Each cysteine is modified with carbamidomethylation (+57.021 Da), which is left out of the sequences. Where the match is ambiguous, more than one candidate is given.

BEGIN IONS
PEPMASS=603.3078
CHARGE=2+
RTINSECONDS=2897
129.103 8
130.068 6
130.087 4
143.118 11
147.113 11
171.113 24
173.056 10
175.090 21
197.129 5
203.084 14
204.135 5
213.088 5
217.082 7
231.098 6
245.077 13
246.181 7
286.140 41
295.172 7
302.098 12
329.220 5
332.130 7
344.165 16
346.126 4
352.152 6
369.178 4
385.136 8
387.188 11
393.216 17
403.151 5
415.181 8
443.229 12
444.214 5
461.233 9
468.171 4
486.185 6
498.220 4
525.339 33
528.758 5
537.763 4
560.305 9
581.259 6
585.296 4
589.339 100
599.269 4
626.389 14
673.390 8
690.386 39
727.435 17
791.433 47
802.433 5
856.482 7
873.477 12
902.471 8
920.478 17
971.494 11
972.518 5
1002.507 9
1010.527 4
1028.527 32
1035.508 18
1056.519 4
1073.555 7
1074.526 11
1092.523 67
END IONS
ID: IGDETTPVM[Oxidation]VK
Estimated probability: 99%
Chemical formula: C51H88N12O19S
Calculated monoisotopic mass: 1204.6009 Da
Mass error: +0.1 ppm
Backbone bonds with an ion: 9 of 10
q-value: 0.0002
Precursor neutral mass: 1204.601 Da
Peak assignments: y1 (147.11), y2 (246.18), y3 (393.22), y5 (589.34), y5 2+ (295.17), y6 (690.39), y7 (791.43), y8 (920.48), y9 (1035.51), y10 (1092.52), b2 (171.11), b3 (286.14), b4 (415.18), y1-H2O (129.10), y1-NH3 (130.09), y3-CH4SO (329.22), y5-CH4SO (525.34), y6-CH4SO (626.39), y7-CH4SO (727.44), y8-CH4SO (856.48), y8-H2O (902.47), y10-CH4SO (1028.53), y10-H2O 2+ (537.76), b5-H2O (498.22), b6-H2O (599.27), a2 (143.12), a4 (387.19), internal-GD (173.06), internal-PV (197.13), internal-ET-H2O (213.09), internal-DE-CO (217.08), internal-ET (231.10), internal-DE (245.08), internal-GDE (302.10), internal-PVM[Oxidation] (344.17), internal-DET (346.13), internal-PVM[Oxidation]V (443.23)
Likely also present: MAEAELVQEGK, charge 2, m/z 602.80; its peaks: b2 (203.08), y2 (204.14), b3 (332.13), y4 (461.23), y5 (560.31), y6 (673.39), y7 (802.43), y9 (1002.51), y10 (1073.56)

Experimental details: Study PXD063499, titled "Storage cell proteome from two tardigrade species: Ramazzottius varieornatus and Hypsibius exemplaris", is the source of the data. The study covers Ramazzottius varieornatus and Hypsibius exemplaris. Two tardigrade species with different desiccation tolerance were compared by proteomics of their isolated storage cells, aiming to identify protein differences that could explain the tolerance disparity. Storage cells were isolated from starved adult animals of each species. Peptides were generated by digestion with trypsin. Spectra were recorded on Orbitrap Exploris 480 using HCD fragmentation.